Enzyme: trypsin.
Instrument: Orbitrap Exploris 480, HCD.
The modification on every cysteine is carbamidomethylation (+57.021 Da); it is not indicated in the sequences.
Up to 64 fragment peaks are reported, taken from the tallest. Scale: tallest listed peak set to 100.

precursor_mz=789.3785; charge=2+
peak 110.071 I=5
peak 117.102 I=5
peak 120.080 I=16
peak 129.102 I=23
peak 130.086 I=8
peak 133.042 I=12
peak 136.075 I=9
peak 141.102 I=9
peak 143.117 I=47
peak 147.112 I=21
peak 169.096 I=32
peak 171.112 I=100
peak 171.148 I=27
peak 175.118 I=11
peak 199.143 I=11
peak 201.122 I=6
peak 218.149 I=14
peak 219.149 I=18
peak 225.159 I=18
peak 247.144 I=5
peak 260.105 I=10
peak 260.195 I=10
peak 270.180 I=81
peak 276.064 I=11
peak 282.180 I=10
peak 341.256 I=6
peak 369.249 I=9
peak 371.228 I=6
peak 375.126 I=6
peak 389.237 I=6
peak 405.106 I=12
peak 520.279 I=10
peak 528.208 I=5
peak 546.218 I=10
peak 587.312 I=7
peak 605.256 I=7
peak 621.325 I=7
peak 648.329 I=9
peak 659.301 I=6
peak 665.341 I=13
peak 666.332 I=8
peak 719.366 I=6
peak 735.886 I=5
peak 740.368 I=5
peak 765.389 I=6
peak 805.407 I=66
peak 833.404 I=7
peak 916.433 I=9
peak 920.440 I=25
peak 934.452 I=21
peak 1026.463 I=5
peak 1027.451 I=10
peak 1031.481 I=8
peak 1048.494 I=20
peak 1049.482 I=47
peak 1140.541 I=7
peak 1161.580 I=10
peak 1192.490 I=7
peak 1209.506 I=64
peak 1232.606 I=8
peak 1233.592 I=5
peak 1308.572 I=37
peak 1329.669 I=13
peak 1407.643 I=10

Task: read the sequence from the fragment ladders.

Precursor m/z 789.3785, charge 2+, neutral mass 1576.742 Da.

Start at 19.018 (water plus a proton) and follow the y series from the C-terminus:
y1 147.112: +128.094 = K
y2 260.195: +113.083 = L/I
y3 389.237: +129.042 = E
y4 520.279: +131.042 = M
y5 621.325: +101.046 = T
y7 805.407: +184.082 = a gap that may be P + S (this step gives no order)
y8 934.452: +129.045 = E
y9 1049.482: +115.030 = D
y10 1209.506: +160.024 = C(+57.02)
y11 1308.572: +99.066 = V
y12 1407.643: +99.071 = V
From the final y ion to the full peptide (MH+): 170.11 = a gap that may be A + V, or G + L/I (this step gives no order)

Take a proton (1.007) as the start and read the b series from the N-terminus:
b2 171.112: +170.105 = a gap that may be A + V, or G + L/I (this step gives no order)
b3 270.180: +99.068 = V
b4 369.249: +99.069 = V

Reading, N- to C-terminus: <170.105>VVCDE<184.082>TMELK (unresolved stretches are given as masses). Read L as L or I.

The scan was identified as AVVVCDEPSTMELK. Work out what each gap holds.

170.105: AV, 170.106 by calculation
184.082: PS, 184.085 by calculation
Total: 1576.748 Da calculated, 1576.742 Da from the precursor.

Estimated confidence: high
Ions assigned: y1 = 147.112, y2 = 260.195, y3 = 389.237, y4 = 520.279, y5 = 621.325, y7 = 805.407, y8 = 934.452, y9 = 1049.482, y10 = 1209.506, y10^2 = 605.256, y11 = 1308.572, y12 = 1407.643, b2 = 171.112, b3 = 270.180, b4 = 369.249, y1-H2O = 129.102, y1-NH3 = 130.086, y3-H2O = 371.228, y8-H2O = 916.433, y10-NH3 = 1192.490, a2 = 143.117, a4 = 341.256, internal-VV-CO = 171.148, internal-VV = 199.143, internal-VC = 260.105, internal-CD = 276.064, internal-CDE = 405.106, internal-PSTME = 546.218, internal-PSTMEL = 659.301, imm C(cam) = 133.042